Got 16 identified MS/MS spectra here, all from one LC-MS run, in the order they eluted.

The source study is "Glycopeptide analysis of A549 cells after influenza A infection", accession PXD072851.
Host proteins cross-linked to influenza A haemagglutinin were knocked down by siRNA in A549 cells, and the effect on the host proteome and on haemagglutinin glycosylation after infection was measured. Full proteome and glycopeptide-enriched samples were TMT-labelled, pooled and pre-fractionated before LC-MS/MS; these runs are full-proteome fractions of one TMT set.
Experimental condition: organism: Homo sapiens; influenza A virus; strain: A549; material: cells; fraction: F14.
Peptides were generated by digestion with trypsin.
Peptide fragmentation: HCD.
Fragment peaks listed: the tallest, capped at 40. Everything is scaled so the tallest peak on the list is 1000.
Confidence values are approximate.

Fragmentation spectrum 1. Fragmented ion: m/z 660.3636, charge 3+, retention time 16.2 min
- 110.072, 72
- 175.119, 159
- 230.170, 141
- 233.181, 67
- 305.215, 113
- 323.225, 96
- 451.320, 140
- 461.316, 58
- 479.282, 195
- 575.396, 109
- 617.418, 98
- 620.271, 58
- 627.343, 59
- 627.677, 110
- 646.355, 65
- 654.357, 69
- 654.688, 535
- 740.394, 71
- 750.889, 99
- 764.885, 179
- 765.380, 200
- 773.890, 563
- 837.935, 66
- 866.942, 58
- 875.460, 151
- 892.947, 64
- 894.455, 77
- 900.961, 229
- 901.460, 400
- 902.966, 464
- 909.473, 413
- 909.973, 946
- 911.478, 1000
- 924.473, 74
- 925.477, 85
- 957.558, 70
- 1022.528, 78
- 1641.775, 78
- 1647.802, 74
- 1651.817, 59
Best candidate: [TMTpro]-RRPGGEGPQC[Carbamidomethyl]EK[TMTpro]
Match confidence: strong, 90%
PTMs: a TMTpro tag on the N-terminus, carbamidomethylation on C10 and a TMTpro tag on K12
Share of listed intensity explained: 25%
Bonds covered: 5 of 11
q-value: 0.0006
Source protein: Histone PARylation factor 1 (HPF1, Q9NWY4)
Position in protein: 8-19
Fragment annotation:
whole tag: 305.215
y1: 451.320
b1: 461.316
b6++: 479.282
b2: 617.418
precursor-H2O+++: 654.357
precursor-NH3+++: 654.688
y3: 740.394
y11-H2O++: 750.889
b11++: 764.885
b11++ iso1: 765.380
b6: 957.558
y6: 1022.528

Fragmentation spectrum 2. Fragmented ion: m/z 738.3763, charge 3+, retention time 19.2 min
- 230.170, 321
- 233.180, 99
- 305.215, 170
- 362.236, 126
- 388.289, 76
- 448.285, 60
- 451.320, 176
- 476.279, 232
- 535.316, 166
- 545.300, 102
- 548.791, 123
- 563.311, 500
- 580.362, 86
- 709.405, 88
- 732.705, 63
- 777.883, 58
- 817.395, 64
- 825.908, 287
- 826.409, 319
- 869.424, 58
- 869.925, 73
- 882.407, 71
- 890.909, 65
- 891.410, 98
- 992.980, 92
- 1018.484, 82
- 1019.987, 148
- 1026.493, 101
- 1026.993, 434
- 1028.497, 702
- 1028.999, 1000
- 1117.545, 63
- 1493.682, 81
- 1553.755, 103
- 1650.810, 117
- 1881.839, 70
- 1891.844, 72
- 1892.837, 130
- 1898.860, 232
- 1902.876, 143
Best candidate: [TMTpro]-GNSPPSSGEAC[Carbamidomethyl]REEK[TMTpro]
Match confidence: very strong, 99%
PTMs: a TMTpro tag on the N-terminus, carbamidomethylation on C11 and a TMTpro tag on K15
Share of listed intensity explained: 41%
Bonds covered: 8 of 14
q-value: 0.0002
Source protein: N-alpha-acetyltransferase 10 (NAA10, P41227)
Position in protein: 184-198
Fragment annotation:
whole tag: 305.215
b1: 362.236
a2: 448.285
y1: 451.320
b2: 476.279
a3: 535.316
b3-H2O: 545.300
y6++: 548.791
b3: 563.311
y2: 580.362
y3: 709.405
precursor-NH3+++: 732.705
y12++: 825.908
y12++ iso1: 826.409
y13++: 869.424
y13++ iso1: 869.925
b9: 1117.545
y11: 1553.755
y12: 1650.810

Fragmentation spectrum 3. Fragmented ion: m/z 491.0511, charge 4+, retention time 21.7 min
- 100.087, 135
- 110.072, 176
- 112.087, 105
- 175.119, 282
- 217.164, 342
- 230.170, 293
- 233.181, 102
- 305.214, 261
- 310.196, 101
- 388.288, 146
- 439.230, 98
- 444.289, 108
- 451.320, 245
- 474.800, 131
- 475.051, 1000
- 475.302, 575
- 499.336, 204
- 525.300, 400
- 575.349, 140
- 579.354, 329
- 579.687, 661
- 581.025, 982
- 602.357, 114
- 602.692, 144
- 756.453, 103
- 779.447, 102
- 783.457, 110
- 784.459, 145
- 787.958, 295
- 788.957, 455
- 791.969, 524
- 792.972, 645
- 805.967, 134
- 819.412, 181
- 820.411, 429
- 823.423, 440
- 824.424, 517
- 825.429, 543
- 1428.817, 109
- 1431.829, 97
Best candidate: [TMTpro]-RM[Oxidation]ENLNK[TMTpro]K[TMTpro]
Match confidence: strong, 90%
PTMs: a TMTpro tag on the N-terminus, oxidation on M2, a TMTpro tag on K7 and a TMTpro tag on K8
Share of listed intensity explained: 20%
Bonds covered: 2 of 7
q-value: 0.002
Source protein: Hemagglutinin (HA, A0A5A4N911)
Position in protein: 420-427
Fragment annotation:
R-NH3 immonium: 112.087
whole tag: 305.214
y1: 451.320
precursor-CH4SO++++: 475.051
precursor-CH4SO++++ iso1: 475.302
y3++: 499.336

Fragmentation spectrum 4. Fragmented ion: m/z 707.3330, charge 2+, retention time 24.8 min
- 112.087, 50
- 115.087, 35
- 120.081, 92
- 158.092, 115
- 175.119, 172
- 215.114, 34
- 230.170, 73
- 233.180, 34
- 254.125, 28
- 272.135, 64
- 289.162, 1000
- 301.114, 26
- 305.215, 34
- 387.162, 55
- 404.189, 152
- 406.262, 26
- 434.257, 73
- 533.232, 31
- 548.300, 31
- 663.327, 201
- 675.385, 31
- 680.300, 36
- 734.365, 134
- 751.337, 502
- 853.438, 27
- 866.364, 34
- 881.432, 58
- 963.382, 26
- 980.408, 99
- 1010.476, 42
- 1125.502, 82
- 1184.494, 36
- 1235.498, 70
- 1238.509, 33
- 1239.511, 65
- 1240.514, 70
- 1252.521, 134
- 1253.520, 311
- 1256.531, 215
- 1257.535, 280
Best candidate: [TMTpro]-ENDAFEDGGR
Match confidence: very strong, 99%
PTMs: a TMTpro tag on the N-terminus
Share of listed intensity explained: 69%
Bonds covered: 8 of 9
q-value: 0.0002
Source protein: Optineurin (OPTN, Q96CV9)
Position in protein: 502-511
Fragment annotation:
R-NH3 immonium: 112.087
F immonium: 120.081
y1-NH3: 158.092
y1: 175.119
y2-NH3: 215.114
y3-NH3: 272.135
y3: 289.162
internal-NDA: 301.114
whole tag: 305.215
y4-NH3: 387.162
y4: 404.189
a1: 406.262
b1: 434.257
y5: 533.232
b2: 548.300
b3: 663.327
y6: 680.300
b4: 734.365
y7: 751.337
a5: 853.438
y8: 866.364
b5: 881.432
y9-NH3: 963.382
y9: 980.408
b6: 1010.476
b7: 1125.502

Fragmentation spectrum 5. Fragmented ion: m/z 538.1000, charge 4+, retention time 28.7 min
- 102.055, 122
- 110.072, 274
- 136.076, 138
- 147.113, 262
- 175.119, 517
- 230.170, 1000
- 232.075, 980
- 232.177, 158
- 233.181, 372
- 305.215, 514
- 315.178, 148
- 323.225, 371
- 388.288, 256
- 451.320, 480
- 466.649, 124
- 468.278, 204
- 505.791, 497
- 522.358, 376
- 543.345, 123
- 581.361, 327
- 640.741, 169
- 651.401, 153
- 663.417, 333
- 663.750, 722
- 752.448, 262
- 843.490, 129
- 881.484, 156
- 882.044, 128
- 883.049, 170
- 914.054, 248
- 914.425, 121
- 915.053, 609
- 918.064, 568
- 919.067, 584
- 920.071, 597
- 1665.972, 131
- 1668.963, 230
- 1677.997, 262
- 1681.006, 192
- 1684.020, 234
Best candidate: [TMTpro]-K[TMTpro]K[TMTpro]VETEAK[TMTpro]
Match confidence: strong, 90%
PTMs: a TMTpro tag on the N-terminus, a TMTpro tag on K1, a TMTpro tag on K2 and a TMTpro tag on K8
Share of listed intensity explained: 17%
Bonds covered: 5 of 7
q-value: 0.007
Source protein: Structural maintenance of chromosomes protein 1A (SMC1A, Q14683)
Position in protein: 413-420
Fragment annotation:
E immonium: 102.055
whole tag: 305.215
y1: 451.320
b4+++: 466.649
y2: 522.358
b6+++: 543.345
y3: 651.401
y4: 752.448
y5: 881.484

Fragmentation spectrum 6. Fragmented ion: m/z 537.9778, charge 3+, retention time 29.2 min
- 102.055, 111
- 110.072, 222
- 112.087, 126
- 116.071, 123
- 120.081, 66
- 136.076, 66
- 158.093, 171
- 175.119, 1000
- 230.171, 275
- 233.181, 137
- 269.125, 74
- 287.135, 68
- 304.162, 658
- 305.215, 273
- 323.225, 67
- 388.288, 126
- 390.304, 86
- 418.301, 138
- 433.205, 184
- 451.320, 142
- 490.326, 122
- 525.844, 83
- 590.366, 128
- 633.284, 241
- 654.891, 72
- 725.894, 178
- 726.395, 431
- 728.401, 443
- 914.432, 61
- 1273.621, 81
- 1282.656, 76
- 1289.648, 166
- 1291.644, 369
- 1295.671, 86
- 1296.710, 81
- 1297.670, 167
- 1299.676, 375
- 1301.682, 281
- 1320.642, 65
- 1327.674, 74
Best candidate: [TMTpro]-LK[TMTpro]EAEEER
Match confidence: very strong, 99%
PTMs: a TMTpro tag on the N-terminus and a TMTpro tag on K2
Share of listed intensity explained: 45%
Bonds covered: 6 of 7
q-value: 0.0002
Source protein: Protein Spindly (SPDL1, Q96EA4)
Position in protein: 13-20
Fragment annotation:
E immonium: 102.055
R-NH3 immonium: 112.087
y1-NH3: 158.093
y1: 175.119
y2-NH3: 287.135
y2: 304.162
whole tag: 305.215
a1: 390.304
b1: 418.301
y3: 433.205
b3++: 490.326
b4++: 525.844
b5++: 590.366
y5: 633.284
b6++: 654.891

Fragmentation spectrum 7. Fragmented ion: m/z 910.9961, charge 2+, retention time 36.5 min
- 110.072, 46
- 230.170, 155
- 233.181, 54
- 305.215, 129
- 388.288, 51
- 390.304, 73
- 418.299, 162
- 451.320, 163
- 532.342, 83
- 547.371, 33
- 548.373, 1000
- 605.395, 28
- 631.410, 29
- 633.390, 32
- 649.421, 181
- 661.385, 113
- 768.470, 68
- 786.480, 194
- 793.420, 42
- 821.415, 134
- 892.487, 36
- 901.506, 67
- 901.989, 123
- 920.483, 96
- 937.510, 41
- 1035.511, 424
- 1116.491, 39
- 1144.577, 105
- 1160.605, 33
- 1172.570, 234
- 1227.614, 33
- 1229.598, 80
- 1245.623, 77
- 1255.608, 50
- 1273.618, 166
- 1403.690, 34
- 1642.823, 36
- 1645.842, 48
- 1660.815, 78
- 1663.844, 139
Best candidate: [TMTpro]-LNEC[Carbamidomethyl]VDHTPK[TMTpro]
Match confidence: very strong, 99%
PTMs: a TMTpro tag on the N-terminus, carbamidomethylation on C4 and a TMTpro tag on K10
Share of listed intensity explained: 83%
Bonds covered: 9 of 9
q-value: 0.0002
Source protein: Glutathione S-transferase omega-1 (GSTO1, P78417)
Position in protein: 189-198
Fragment annotation:
H immonium: 110.072
whole tag: 305.215
a1: 390.304
b1: 418.299
y1: 451.320
b2: 532.342
y2: 548.373
y3-H2O: 631.410
a3: 633.390
y3: 649.421
b3: 661.385
y4-H2O: 768.470
y4: 786.480
a4: 793.420
b4: 821.415
a5: 892.487
y5: 901.506
precursor-H2O++: 901.989
b5: 920.483
b6: 1035.511
a7: 1144.577
y7: 1160.605
b7: 1172.570
a8: 1245.623
b8-H2O: 1255.608
b8: 1273.618
y9: 1403.690

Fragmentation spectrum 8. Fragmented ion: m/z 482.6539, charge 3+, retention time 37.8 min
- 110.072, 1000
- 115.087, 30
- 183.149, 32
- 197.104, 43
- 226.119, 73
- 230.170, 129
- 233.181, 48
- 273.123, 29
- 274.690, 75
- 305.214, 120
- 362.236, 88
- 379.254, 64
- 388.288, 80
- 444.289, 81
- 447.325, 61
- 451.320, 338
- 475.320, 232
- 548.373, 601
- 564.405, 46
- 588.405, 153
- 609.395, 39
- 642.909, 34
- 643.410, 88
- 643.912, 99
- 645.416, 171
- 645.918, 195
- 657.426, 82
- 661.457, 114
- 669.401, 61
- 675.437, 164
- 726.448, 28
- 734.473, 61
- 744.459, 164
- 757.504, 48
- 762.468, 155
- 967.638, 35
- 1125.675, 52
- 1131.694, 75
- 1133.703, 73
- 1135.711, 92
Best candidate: [TMTpro]-RPQVPIK[TMTpro]
Match confidence: strong, 85%
Could also be: [TMTpro]-RPNLPLK[TMTpro] (very weak, 5%)
Another sequence also explains some of the peaks.
PTMs: a TMTpro tag on the N-terminus and a TMTpro tag on K7
Share of listed intensity explained: 13%
Bonds covered: 3 of 6
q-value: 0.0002
Source protein: Mitogen-activated protein kinase kinase kinase 20 (MAP3K20, Q9NYL2)
Position in protein: 617-623
Fragment annotation, taking the likeliest candidate:
whole tag: 305.214
y1: 451.320
y2: 564.405
y3: 661.457
b3-NH3: 669.401

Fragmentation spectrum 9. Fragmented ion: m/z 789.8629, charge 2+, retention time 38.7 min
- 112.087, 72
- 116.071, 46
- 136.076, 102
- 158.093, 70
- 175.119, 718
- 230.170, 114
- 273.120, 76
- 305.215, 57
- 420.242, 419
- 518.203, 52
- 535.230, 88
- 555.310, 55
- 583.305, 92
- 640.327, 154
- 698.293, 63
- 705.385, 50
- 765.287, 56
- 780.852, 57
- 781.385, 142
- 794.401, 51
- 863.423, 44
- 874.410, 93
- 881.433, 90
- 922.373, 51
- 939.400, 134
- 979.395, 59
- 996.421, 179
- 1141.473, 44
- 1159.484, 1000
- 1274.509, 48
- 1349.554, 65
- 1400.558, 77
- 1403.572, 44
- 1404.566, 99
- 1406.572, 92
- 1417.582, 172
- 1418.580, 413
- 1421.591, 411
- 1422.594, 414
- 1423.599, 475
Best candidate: [TMTpro]-DYGPGSYGGMDR
Match confidence: very strong, 99%
PTMs: a TMTpro tag on the N-terminus
Share of listed intensity explained: 57%
Bonds covered: 7 of 11
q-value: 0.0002
Source protein: DBIRD complex subunit ZNF326 (ZNF326, Q5BKZ1)
Position in protein: 25-36
Fragment annotation:
R-NH3 immonium: 112.087
Y immonium: 136.076
y1-NH3: 158.093
y1: 175.119
y2-NH3: 273.120
whole tag: 305.215
b1: 420.242
y5-NH3: 518.203
y5: 535.230
a2: 555.310
b2: 583.305
b3: 640.327
y6: 698.293
precursor-H2O++: 780.852
b5: 794.401
b6-H2O: 863.423
b6: 881.433
y9-NH3: 922.373
y9: 939.400
y10-NH3: 979.395
y10: 996.421
y11-H2O: 1141.473
y11: 1159.484

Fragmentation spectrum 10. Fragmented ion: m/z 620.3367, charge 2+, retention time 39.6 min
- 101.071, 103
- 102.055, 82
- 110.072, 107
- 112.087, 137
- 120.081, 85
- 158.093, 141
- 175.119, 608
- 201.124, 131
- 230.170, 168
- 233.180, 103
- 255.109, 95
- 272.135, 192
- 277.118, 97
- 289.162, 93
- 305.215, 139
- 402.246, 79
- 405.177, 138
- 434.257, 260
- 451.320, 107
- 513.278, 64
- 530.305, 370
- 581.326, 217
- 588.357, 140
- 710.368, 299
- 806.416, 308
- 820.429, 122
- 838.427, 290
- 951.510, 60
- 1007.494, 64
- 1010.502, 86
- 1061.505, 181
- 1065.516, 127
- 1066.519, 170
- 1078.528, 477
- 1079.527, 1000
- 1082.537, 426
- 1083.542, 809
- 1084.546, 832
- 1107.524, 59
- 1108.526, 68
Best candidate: [TMTpro]-EFEQLNR
Match confidence: very strong, 99%
PTMs: a TMTpro tag on the N-terminus
Share of listed intensity explained: 41%
Bonds covered: 6 of 6
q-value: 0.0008
Source protein: Cytochrome P450 1B1 (CYP1B1, Q16678)
Position in protein: 260-266
Fragment annotation:
Q immonium: 101.071
E immonium: 102.055
R-NH3 immonium: 112.087
F immonium: 120.081
y1-NH3: 158.093
y1: 175.119
y2-NH3: 272.135
y2: 289.162
whole tag: 305.215
y3: 402.246
internal-FEQ: 405.177
b1: 434.257
y4-NH3: 513.278
y4: 530.305
b2: 581.326
b3: 710.368
y6: 806.416
b4: 838.427
b5: 951.510

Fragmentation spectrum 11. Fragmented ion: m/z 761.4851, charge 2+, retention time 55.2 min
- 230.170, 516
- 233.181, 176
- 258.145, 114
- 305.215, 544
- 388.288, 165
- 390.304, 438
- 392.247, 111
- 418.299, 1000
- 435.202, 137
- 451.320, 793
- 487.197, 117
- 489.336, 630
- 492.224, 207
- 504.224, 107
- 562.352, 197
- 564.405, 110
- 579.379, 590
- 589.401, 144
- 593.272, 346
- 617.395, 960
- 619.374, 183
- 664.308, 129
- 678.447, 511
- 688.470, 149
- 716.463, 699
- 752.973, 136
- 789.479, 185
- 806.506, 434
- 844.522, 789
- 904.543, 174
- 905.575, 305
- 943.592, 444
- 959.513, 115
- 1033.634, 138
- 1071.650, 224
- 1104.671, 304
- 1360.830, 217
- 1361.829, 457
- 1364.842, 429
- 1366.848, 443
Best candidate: [TMTpro]-LAQVQVQK[TMTpro]
Match confidence: very strong, 99%
PTMs: a TMTpro tag on the N-terminus and a TMTpro tag on K8
Share of listed intensity explained: 69%
Bonds covered: 7 of 7
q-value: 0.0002
Source protein: Exosome complex component 10 (EXOSC10, Q01780)
Position in protein: 726-733
Fragment annotation:
whole tag: 305.215
a1: 390.304
b1: 418.299
y1: 451.320
b2: 489.336
y2-NH3: 562.352
y2: 579.379
a3: 589.401
b3: 617.395
y3: 678.447
a4: 688.470
b4: 716.463
precursor-NH3++: 752.973
y4-NH3: 789.479
y4: 806.506
b5: 844.522
y5: 905.575
b6: 943.592
y6: 1033.634
b7: 1071.650
y7: 1104.671

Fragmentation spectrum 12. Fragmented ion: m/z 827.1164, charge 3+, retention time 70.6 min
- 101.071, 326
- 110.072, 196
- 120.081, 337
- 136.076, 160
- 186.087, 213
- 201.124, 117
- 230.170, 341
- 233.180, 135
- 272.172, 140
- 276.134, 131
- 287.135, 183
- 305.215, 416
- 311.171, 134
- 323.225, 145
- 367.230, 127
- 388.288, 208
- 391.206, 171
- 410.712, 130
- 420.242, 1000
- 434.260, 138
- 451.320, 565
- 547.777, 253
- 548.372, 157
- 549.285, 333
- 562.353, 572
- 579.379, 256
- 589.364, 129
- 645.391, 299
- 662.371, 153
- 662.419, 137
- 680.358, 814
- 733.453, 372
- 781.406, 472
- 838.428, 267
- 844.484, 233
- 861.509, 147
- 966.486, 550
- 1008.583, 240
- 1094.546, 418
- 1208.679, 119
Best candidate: [TMTpro]-DPYTGQQISLFQAM[Oxidation]QK[TMTpro]
Match confidence: strong, 90%
PTMs: a TMTpro tag on the N-terminus, oxidation on M14 and a TMTpro tag on K16
Share of listed intensity explained: 68%
Bonds covered: 8 of 15
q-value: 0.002
Fragment annotation:
Q immonium: 101.071
F immonium: 120.081
Y immonium: 136.076
internal-GQ: 186.087
internal-IS: 201.124
internal-FQ: 276.134
internal-TGQ: 287.135
whole tag: 305.215
b1: 420.242
y1: 451.320
y2-NH3: 562.353
y2: 579.379
y3-CH4SO: 662.419
b3: 680.358
y4-CH4SO: 733.453
b4: 781.406
b5: 838.428
y5-CH4SO: 861.509
b6: 966.486
y6-CH4SO: 1008.583
b7: 1094.546

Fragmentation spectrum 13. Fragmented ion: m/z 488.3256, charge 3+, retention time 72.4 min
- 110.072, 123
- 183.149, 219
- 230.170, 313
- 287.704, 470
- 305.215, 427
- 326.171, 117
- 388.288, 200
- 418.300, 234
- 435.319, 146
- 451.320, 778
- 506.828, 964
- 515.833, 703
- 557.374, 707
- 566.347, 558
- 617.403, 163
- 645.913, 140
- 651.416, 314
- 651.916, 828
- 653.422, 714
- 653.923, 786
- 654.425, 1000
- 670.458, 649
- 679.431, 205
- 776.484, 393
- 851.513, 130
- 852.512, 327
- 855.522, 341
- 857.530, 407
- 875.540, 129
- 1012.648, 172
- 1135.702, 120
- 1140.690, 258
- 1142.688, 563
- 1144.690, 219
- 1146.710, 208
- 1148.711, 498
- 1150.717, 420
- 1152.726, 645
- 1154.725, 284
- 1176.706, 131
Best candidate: [TMTpro]-LRLPLDK[TMTpro]
Match confidence: very strong, 99%
PTMs: a TMTpro tag on the N-terminus and a TMTpro tag on K7
Share of listed intensity explained: 35%
Bonds covered: 6 of 6
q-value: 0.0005
Source protein: Plectin (PLEC, Q15149)
Position in protein: 1144-1150
Fragment annotation:
b2++: 287.704
whole tag: 305.215
internal-PLD: 326.171
b1: 418.300
y1: 451.320
b6++: 506.828
b2-NH3: 557.374
y2: 566.347
b3-NH3: 670.458
y3: 679.431
y4: 776.484
b6: 1012.648

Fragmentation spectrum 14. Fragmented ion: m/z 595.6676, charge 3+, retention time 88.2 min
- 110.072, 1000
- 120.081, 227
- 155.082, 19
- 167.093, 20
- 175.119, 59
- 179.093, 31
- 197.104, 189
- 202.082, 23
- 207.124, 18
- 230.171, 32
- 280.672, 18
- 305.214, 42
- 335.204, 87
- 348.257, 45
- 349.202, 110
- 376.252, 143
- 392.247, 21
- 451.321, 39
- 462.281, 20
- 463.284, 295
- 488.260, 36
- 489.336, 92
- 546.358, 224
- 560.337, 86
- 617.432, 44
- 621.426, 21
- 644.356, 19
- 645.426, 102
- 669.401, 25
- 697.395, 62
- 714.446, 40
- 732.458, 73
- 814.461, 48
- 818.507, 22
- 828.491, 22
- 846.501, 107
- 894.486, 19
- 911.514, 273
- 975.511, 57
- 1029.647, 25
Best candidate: [TMTpro]-SAPHLPGLM[Oxidation]C[Carbamidomethyl]LLR
Match confidence: very strong, 99%
PTMs: a TMTpro tag on the N-terminus, oxidation on M9 and carbamidomethylation on C10
Share of listed intensity explained: 56%
Bonds covered: 6 of 12
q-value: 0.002
Source protein: Proline-, glutamic acid- and leucine-rich protein 1 (PELP1, Q8IZL8)
Position in protein: 62-74
Fragment annotation:
H immonium: 110.072
internal-PG: 155.082
y1: 175.119
whole tag: 305.214
b4++: 349.202
b1: 392.247
b2: 463.284
y8++: 488.260
b3: 560.337
y5-CH4SO: 644.356
a4: 669.401
b4: 697.395
y7-CH4SO: 814.461
y8-CH4SO: 911.514
y8: 975.511

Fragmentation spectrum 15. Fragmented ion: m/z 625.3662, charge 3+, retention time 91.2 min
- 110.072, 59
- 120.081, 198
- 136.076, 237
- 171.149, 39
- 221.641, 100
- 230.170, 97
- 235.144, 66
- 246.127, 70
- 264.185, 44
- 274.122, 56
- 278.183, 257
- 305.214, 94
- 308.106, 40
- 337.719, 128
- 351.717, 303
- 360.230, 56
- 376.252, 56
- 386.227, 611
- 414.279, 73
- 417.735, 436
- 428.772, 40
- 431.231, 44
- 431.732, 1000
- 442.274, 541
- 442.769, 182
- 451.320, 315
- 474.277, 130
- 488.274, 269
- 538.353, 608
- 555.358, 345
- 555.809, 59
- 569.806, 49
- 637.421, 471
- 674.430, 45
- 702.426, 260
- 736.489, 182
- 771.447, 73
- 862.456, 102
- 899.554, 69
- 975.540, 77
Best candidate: [TMTpro]-HLFC[Carbamidomethyl]LYVVSK[TMTpro]
Match confidence: very strong, 99%
PTMs: a TMTpro tag on the N-terminus, carbamidomethylation on C4 and a TMTpro tag on K10
Share of listed intensity explained: 74%
Bonds covered: 9 of 9
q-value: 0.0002
Source protein: Carnitine O-palmitoyltransferase 1, liver isoform (CPT1A, P50416)
Position in protein: 656-665
Fragment annotation:
H immonium: 110.072
F immonium: 120.081
Y immonium: 136.076
b1++: 221.641
internal-C[Carbamidomethyl]L-CO: 246.127
internal-C[Carbamidomethyl]L: 274.122
b2++: 278.183
whole tag: 305.214
internal-FC[Carbamidomethyl]: 308.106
b3++: 351.717
a1: 414.279
b4++: 431.732
b1: 442.274
y1: 451.320
b5++: 488.274
y2: 538.353
b2: 555.358
b6++: 569.806
y3: 637.421
a3: 674.430
b3: 702.426
y4: 736.489
b4: 862.456
y5: 899.554
b5: 975.540

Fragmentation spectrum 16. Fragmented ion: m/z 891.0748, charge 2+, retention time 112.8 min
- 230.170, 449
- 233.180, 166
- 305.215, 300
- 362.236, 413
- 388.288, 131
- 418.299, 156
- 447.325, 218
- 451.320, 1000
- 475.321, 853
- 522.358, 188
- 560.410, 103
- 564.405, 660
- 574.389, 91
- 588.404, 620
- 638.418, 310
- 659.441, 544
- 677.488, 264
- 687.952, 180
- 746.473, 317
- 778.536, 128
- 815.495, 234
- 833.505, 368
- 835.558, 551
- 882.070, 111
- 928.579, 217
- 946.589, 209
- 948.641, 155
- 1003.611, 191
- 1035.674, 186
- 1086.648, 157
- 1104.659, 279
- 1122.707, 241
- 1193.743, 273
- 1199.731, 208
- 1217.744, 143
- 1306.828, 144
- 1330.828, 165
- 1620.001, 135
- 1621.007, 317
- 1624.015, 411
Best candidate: [TMTpro]-GIIASSIGTILK[TMTpro]
Match confidence: very strong, 99%
PTMs: a TMTpro tag on the N-terminus and a TMTpro tag on K12
Share of listed intensity explained: 78%
Bonds covered: 11 of 11
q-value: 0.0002
Source protein: CTP synthase 2 (CTPS2, Q9NRF8)
Position in protein: 17-28
Fragment annotation:
whole tag: 305.215
b1: 362.236
a2: 447.325
y1: 451.320
b2: 475.321
a3: 560.410
y2: 564.405
b3: 588.404
b4: 659.441
y3: 677.488
b5: 746.473
y4: 778.536
b6-H2O: 815.495
b6: 833.505
y5: 835.558
precursor-H2O++: 882.070
b7-H2O: 928.579
b7: 946.589
y6: 948.641
b8: 1003.611
y7: 1035.674
b9-H2O: 1086.648
b9: 1104.659
y8: 1122.707
y9: 1193.743
b10-H2O: 1199.731
b10: 1217.744
y10: 1306.828
b11: 1330.828